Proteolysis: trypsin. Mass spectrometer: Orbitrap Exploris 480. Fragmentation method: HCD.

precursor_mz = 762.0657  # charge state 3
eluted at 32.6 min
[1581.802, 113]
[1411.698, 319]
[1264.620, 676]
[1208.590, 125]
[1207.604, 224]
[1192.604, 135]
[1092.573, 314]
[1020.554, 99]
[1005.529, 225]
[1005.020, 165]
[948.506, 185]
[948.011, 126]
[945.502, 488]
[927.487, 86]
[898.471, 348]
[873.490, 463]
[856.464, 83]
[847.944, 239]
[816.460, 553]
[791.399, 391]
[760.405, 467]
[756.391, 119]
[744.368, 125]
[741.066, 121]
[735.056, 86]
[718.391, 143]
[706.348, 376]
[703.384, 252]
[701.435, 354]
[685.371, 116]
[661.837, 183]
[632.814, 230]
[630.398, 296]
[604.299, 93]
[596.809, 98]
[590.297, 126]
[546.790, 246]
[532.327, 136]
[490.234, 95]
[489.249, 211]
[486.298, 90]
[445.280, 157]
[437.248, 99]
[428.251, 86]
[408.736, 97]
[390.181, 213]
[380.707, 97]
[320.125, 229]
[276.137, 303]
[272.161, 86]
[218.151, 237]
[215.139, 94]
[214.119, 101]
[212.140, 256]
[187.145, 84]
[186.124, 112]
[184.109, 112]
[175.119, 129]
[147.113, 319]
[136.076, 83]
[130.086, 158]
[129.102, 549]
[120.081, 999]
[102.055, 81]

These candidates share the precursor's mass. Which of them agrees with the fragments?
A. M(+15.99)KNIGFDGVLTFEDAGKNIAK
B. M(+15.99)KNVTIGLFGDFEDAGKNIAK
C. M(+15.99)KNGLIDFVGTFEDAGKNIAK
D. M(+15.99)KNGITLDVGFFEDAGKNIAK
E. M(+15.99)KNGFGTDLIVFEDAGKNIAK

Answer: B

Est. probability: 0.99
Peak identities:
- imm E, 102.055
- imm F, 120.081
- y1-18, 129.102
- y1-17, 130.086
- y1, 147.113
- int GK, 186.124
- int TI-28, 187.145
- b2-64, 212.140
- int NV, 214.119
- int TI, 215.139
- y2, 218.151
- int TIG, 272.161
- b2, 276.137
- int FGD, 320.125
- b7^2+, 380.707
- b3, 390.181
- y8^2+, 408.736
- y4-17, 428.251
- b8^2+, 437.248
- y4, 445.280
- b4, 489.249
- y10^2+, 546.790
- b5, 590.297
- b11^2+, 596.809
- y11^2+, 604.299
- y6, 630.398
- y12^2+, 632.814
- b12-17^2+, 661.837
- b6-18, 685.371
- y7, 701.435
- b6, 703.384
- y13^2+, 706.348
- prec-17^3+, 756.391
- b7, 760.405
- y15^2+, 791.399
- y8, 816.460
- y16^2+, 847.944
- b8-17, 856.464
- b8, 873.490
- y17^2+, 898.471
- y9-18, 927.487
- y9, 945.502
- y18^2+, 948.011
- y18^2+ isotope, 948.506
- y19^2+, 1005.020
- y19^2+ isotope, 1005.529
- b9, 1020.554
- y10, 1092.573
- b11, 1192.604
- y11, 1207.604
- y12, 1264.620
- y13, 1411.698
- y15, 1581.802